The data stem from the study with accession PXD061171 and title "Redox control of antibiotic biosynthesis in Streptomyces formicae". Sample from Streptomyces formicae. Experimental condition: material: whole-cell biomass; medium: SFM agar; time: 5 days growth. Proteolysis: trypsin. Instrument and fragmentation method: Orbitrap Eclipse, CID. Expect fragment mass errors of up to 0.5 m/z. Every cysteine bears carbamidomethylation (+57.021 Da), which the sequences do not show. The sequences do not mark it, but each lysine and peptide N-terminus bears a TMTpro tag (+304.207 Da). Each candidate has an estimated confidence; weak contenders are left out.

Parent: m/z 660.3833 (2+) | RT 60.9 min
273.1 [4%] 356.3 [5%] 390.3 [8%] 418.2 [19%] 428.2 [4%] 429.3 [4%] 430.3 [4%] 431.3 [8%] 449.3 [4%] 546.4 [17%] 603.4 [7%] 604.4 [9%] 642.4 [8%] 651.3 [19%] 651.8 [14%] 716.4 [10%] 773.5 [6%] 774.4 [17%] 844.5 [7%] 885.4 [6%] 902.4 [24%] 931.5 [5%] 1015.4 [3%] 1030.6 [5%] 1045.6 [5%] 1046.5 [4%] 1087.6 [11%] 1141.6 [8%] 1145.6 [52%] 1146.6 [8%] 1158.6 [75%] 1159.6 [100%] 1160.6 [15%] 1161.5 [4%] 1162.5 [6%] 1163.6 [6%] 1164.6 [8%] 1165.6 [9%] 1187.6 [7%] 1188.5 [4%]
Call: LQGLGASVDR
Confidence in the match: 0.99
Error: -0.7 ppm
Matched intensity: 41%
Bond coverage: 9 of 9
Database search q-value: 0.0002
From protein: Glyoxalase-like domain-containing protein (KY5_4735c, A0A291QE69)
Position in protein: 118-127
Precursor neutral mass: 1318.752 Da
Residues the ladder does not order: none
Annotated peaks: {"1145.6": "b9", "902.4": "y9", "651.3": "prec-H2O 2+", "418.2": "b1", "546.4": "b2", "774.4": "y8", "716.4": "b4", "604.4": "y6", "390.3": "a1", "1146.6": "b9 13C", "844.5": "b6", "603.4": "b3", "773.5": "b5", "885.4": "y9-NH3", "931.5": "b7", "1030.6": "b8", "273.1": "y2-NH3"}